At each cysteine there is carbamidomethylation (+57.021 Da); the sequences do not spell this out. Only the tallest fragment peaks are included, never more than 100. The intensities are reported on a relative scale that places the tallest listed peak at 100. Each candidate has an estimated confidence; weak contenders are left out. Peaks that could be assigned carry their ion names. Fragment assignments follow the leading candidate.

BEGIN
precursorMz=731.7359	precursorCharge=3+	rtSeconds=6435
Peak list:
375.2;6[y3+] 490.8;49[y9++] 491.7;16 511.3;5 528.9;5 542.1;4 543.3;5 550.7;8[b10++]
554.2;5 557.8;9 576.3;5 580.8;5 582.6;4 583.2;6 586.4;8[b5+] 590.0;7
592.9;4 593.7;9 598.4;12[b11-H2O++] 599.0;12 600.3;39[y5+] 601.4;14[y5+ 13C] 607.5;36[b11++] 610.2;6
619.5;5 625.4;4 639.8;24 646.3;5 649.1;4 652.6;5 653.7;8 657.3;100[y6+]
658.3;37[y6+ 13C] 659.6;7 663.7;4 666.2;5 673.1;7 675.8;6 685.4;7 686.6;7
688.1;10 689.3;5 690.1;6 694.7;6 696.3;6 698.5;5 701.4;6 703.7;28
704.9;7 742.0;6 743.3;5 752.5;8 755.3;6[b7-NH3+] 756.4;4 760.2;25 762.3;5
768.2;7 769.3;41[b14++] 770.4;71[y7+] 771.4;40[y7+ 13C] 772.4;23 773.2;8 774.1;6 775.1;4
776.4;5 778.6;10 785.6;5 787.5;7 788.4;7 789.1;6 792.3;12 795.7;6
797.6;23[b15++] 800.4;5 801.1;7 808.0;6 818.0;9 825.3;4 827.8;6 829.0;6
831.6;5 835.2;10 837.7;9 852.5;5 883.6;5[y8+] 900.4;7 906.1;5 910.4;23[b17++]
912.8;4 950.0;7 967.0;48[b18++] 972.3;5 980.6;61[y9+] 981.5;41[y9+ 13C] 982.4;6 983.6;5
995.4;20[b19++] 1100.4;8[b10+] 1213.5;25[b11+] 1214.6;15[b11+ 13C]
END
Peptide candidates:
* DKDVQSVAEQLPILGPKIGW | almost certain
Modifications: none
Monoisotopic mass: 2192.1841 Da
Precursor error: +0.8 ppm
Intensity explained: 57%
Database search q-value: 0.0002
From protein: Tryptophan synthase (trp2, O13831)
Precursor neutral mass: 2192.186 Da
Stretches of unproven order: D1-Q5, S6-Q10, P16-K17

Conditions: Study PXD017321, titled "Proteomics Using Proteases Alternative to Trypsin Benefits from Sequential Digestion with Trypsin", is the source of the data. Sample origin: Schizosaccharomyces pombe OY26. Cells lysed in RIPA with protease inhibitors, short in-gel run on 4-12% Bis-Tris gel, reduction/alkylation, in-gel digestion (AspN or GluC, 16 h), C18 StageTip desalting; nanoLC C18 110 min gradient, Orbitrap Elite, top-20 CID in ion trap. Recorded for this sample: strain: oy26; material: whole cell lysate; extract: in-gel digest with AspN. The enzyme used for digestion was Asp-N. Precursors were fragmented using CID; instrument: LTQ Orbitrap Elite. Fragment masses are of low resolution, good to about 0.5 m/z.